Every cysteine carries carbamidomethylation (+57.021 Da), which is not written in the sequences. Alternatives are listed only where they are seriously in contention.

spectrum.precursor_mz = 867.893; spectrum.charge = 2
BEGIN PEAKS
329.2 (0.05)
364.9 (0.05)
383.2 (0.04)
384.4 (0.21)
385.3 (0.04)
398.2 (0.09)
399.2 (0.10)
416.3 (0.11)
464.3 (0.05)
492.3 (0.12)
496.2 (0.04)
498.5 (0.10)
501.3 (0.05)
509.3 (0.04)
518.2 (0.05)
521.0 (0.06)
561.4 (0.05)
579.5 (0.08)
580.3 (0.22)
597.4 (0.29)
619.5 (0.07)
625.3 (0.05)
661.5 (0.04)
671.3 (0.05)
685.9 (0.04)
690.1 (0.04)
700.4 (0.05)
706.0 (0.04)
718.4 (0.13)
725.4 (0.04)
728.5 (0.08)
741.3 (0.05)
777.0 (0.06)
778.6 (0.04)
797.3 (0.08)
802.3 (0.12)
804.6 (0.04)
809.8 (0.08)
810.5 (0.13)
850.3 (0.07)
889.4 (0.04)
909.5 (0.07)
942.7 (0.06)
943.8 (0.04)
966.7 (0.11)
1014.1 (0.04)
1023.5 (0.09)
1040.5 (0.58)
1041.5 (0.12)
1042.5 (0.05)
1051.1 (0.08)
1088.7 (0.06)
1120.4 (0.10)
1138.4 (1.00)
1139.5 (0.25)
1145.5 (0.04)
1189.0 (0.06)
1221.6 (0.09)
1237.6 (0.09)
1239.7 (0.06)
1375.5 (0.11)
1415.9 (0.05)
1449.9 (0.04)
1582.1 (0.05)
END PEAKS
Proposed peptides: {"LAQGQVPGSAGGSEPGS(+79.97)R": "90%", "LAQGQVPGSAGGS(+79.97)EPGSR": "10%"}
Localization is not certain.
Mods: phosphorylation on S17
Order not fixed by the main ion series: L1-Q5, G8-A10, G16-R18
Annotation for the leading candidate:
mz,ion
1138.4,y12
1040.5,y12-H3PO4
597.4,b6
1139.5,y12 M+1
580.3,b6-NH3
810.5,a9
1041.5,y11
966.7,b11
498.5,b5
399.2,y3
1023.5,b12
398.2,y4-H3PO4
1237.6,y13
1221.6,b14-H2O
728.5,y8-H3PO4
579.5,b6-H2O
619.5,y13(2+)
909.5,b10
521.0,y12-H3PO4(2+)
1239.7,b14
1042.5,y11 M+1
671.3,y7-H3PO4
625.3,y5
496.2,y4

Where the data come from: Recorded for this sample: organism: Chlamydomonas reinhardtii; material: cells; genotype: tar1-1 mutant; medium: photoautotrophic, nitrogen-deficient, air with 5% CO2. Proteins were subjected to digestion with trypsin. Data acquired on LTQ Orbitrap. Fragments were measured at unit resolution, so match them within 0.5 m/z.